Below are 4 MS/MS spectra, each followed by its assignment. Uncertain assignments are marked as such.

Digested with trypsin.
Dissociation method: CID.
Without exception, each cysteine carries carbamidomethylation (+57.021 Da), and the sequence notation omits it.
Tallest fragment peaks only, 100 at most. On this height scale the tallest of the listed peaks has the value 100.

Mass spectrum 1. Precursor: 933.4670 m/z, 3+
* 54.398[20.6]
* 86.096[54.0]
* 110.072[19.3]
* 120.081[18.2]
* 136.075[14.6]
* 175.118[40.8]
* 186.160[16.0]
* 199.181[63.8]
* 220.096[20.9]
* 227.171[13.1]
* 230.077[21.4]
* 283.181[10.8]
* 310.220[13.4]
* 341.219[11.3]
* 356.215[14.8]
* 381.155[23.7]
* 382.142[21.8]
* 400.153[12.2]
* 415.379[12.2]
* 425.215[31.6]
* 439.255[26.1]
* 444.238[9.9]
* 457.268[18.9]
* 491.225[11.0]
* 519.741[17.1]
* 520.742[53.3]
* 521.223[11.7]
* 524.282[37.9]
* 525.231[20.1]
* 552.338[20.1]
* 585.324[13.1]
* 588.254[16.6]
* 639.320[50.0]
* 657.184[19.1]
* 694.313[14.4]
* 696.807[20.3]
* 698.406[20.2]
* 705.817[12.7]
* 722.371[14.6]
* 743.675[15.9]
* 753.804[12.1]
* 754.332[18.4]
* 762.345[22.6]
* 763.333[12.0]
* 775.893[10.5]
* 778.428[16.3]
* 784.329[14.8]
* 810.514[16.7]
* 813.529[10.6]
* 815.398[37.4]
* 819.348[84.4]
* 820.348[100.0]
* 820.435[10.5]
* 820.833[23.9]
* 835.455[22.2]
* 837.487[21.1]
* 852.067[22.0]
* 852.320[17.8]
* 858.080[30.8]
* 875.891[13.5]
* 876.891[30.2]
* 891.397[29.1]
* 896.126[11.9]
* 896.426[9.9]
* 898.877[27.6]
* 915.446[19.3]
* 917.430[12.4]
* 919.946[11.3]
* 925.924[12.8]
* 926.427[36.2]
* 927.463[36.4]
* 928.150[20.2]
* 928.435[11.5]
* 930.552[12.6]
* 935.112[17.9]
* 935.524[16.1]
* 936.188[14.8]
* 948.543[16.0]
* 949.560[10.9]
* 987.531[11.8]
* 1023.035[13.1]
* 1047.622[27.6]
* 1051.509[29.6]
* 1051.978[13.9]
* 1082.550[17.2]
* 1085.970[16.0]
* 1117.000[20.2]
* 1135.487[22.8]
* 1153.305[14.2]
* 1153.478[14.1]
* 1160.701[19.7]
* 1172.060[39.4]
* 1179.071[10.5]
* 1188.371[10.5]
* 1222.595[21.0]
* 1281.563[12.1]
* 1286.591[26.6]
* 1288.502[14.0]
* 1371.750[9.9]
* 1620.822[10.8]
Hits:
1) IIETLQHIVLNNQQDFHDDVSYR selected as M+1 85%
2) anything else 15%
Elemental formula: C123H189N35O40 | Share of listed intensity explained: 39%
Explained peaks: Imm-L/I 86.10, Imm-H 110.07, Imm-F 120.08, Imm-Y 136.08, y1 175.12, a2 199.18, b2 227.17, b3 356.22, y3 425.22, b4-H2O 439.26, b4 457.27, y8++ 519.74, y4 524.28, b5-H2O 552.34, y5 639.32, y11-NH3++ 696.81, b6 698.41, y12-NH3++ 753.80, y6 754.33, y13++ 819.35, b7 835.46, y14++ 875.89, y7 891.40, precursor-NH3+++ 927.46, b8-H2O 930.55, b8 948.54, b9 1047.62, y9-H2O 1135.49, y9 1153.48, b10 1160.70, y10 1281.56, b12-NH3 1371.75

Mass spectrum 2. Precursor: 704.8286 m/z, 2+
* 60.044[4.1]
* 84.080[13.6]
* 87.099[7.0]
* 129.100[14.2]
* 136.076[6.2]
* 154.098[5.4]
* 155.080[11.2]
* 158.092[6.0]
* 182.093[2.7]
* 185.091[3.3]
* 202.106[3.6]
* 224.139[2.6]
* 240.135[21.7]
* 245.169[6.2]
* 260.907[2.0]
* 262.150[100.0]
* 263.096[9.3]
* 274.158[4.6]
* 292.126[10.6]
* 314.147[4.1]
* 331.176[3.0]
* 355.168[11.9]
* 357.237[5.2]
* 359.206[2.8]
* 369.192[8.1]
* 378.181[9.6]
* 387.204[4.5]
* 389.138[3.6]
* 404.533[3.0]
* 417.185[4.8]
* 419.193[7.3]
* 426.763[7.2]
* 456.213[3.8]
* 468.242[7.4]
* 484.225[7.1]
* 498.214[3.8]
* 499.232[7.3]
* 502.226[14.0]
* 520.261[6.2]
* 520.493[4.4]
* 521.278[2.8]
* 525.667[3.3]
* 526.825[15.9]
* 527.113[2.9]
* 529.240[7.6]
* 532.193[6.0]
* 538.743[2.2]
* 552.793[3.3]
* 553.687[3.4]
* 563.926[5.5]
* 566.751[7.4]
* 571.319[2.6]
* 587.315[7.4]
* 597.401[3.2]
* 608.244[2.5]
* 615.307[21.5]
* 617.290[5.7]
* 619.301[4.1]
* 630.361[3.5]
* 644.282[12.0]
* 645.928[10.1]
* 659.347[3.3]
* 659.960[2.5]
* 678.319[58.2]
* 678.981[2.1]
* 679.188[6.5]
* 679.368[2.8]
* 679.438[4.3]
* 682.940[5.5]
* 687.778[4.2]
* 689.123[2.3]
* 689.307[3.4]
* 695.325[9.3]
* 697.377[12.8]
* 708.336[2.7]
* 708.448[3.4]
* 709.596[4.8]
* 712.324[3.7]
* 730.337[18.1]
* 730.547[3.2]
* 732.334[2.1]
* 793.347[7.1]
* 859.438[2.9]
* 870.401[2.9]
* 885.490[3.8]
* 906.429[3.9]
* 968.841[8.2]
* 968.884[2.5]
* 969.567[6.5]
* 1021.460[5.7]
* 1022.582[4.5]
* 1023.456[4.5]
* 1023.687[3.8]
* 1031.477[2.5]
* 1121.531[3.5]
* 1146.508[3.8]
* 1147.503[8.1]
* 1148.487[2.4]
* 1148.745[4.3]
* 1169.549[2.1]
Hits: unassigned

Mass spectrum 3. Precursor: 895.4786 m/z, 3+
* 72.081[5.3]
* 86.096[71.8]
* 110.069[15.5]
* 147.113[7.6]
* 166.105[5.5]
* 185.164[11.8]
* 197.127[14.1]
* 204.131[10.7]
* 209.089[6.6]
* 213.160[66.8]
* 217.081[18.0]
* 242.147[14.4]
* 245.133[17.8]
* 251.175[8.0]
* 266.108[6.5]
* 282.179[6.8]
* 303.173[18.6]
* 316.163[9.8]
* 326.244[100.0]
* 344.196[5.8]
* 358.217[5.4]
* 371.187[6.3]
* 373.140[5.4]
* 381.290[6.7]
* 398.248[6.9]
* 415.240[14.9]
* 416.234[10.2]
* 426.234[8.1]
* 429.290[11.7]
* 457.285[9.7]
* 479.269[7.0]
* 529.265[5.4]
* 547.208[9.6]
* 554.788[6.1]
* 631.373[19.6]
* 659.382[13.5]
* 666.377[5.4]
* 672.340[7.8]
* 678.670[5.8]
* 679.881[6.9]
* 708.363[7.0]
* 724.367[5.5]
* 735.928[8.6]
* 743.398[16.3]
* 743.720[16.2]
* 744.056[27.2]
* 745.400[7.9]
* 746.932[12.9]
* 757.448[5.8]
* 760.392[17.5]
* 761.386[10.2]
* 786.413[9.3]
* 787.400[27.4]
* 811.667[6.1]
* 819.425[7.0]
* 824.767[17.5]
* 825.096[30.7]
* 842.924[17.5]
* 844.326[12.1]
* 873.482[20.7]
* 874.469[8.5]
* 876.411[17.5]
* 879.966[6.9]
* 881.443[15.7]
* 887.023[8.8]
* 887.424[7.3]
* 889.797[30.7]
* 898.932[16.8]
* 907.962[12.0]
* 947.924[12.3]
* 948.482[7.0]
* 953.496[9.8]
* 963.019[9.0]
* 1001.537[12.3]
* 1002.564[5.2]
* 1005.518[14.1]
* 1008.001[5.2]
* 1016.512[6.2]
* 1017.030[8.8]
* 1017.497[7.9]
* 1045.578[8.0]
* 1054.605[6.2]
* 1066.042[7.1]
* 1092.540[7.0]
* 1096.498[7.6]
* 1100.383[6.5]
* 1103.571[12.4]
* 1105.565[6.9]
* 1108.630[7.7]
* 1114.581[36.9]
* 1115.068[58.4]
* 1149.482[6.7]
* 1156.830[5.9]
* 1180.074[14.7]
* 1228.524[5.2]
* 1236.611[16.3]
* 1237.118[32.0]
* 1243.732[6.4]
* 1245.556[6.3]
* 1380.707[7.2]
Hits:
1) IVLMPVHTDADIDKIQLEIQAGSR plus a sodium ion in place of a proton (+21.982 Da), site not determined 40%
2) anything else 60%
Explained peaks: Imm-V 72.08, Imm-L/I 86.10, Imm-H 110.07, a2 185.16, b2 213.16, b3 326.24, a4 429.29, b4 457.29, y13++ 735.93, y7 760.39, y8 873.48, precursor-NH3+++ 889.80, b17++ 963.02, y9 1001.54, y18-NH3++ 1008.00, y18++ 1016.51, y19++ 1066.04, y20-H2O++ 1105.57, y20++ 1114.58, y21++ 1180.07, y22++ 1236.61, y22++ iso1 1237.12

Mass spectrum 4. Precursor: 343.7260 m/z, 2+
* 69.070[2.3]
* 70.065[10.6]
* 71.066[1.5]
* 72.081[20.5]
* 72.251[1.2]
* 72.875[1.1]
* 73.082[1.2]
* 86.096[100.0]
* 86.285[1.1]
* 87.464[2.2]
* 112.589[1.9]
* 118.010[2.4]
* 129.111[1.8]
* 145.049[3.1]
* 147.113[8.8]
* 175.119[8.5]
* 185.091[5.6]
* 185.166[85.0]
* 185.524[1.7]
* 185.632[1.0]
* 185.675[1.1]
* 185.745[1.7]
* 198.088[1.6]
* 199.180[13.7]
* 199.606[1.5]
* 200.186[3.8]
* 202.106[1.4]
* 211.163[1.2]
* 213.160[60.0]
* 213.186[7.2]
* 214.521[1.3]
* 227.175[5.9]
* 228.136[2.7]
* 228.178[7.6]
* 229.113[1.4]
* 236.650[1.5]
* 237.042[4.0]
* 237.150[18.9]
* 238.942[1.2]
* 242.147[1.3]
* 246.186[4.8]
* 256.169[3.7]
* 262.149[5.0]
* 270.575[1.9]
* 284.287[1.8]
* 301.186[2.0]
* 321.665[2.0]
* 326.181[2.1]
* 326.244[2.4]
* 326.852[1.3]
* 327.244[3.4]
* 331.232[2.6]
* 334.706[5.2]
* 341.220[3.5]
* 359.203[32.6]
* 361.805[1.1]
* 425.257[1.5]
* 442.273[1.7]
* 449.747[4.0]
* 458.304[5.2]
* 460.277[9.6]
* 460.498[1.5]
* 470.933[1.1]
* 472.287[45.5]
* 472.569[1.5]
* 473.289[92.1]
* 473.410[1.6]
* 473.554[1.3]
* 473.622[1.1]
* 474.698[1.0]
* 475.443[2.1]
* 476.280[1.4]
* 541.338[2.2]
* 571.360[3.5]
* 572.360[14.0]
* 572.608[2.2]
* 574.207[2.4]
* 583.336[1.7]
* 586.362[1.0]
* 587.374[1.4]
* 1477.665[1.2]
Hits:
1) VLAGAVR selected as M+1 30%
2) VLGALGR selected as M+1 20%
3) VIGAAVR selected as M+1 10%
4) anything else 40%
The evidence is split between these peptides.
Explained peaks, taking the likeliest candidate: Imm-V 72.08, Imm-L/I 86.10, y1 175.12, a2 185.17, b2 213.16, int GAV 228.14, y5++ 237.15, precursor-NH3++ 334.71, b4 341.22, y5 473.29, y6 586.36